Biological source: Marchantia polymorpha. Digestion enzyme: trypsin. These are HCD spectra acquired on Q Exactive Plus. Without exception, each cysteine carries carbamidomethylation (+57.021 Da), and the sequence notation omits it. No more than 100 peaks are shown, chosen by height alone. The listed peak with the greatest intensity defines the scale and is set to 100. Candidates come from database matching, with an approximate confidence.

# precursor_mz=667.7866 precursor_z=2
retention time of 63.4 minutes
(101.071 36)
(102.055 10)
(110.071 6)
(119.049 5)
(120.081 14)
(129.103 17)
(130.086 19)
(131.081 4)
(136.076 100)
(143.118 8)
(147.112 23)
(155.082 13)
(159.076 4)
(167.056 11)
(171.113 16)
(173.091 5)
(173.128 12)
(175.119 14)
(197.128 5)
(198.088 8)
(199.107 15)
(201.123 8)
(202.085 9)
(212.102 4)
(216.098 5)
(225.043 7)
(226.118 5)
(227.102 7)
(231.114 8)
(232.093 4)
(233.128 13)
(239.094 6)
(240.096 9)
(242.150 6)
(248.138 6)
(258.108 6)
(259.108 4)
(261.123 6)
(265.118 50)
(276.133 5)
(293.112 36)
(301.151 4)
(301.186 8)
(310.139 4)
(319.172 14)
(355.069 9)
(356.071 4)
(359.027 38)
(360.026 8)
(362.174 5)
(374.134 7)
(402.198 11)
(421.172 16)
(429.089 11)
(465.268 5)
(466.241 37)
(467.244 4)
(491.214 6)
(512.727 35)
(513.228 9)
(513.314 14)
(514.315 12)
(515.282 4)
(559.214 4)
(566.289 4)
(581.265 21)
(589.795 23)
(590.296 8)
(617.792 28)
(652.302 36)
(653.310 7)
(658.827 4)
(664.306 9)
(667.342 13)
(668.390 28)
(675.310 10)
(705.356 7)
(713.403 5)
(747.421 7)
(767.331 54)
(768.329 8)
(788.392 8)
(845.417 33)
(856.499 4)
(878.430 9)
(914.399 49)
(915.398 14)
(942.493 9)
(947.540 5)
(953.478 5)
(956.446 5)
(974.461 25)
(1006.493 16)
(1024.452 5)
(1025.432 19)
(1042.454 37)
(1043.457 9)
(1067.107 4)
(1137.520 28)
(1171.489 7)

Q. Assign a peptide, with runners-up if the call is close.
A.
1) YEQFDADFGSR (0.99)

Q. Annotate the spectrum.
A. 101.071 = imm(Q), 102.055 = imm(E), 120.081 = imm(F), 136.076 = imm(Y), 175.119 = y1, 240.096 = EQ-H2O internal, 248.138 = QF-CO internal, 258.108 = EQ internal, 265.118 = a2, 276.133 = QF internal, 293.112 = b2, 319.172 = y3, 421.172 = b3, 466.241 = y4, 467.244 = y4 13C, 512.727 = y9-H2O^2+, 513.228 = y9-H2O^2+ 13C, 581.265 = y5, 652.302 = y6, 653.310 = y6 13C, 767.331 = y7, 768.329 = y7 13C, 914.399 = y8, 915.398 = y8 13C, 1024.452 = y9-H2O, 1025.432 = y9-NH3, 1042.454 = y9, 1043.457 = y9 13C, 1171.489 = y10

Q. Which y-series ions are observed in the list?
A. y1, y3, y4, y5, y6, y7, y8, y9 and y10.

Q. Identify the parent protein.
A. AAA+ ATPase domain-containing protein (Mp_3g06170, A0AAF6AXX9), residues 416 to 426 (shared; other genes: 1).

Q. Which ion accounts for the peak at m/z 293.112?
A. The ion observed at m/z 293.112 is b2. It represents the first 2 residues (YE), charge 1+.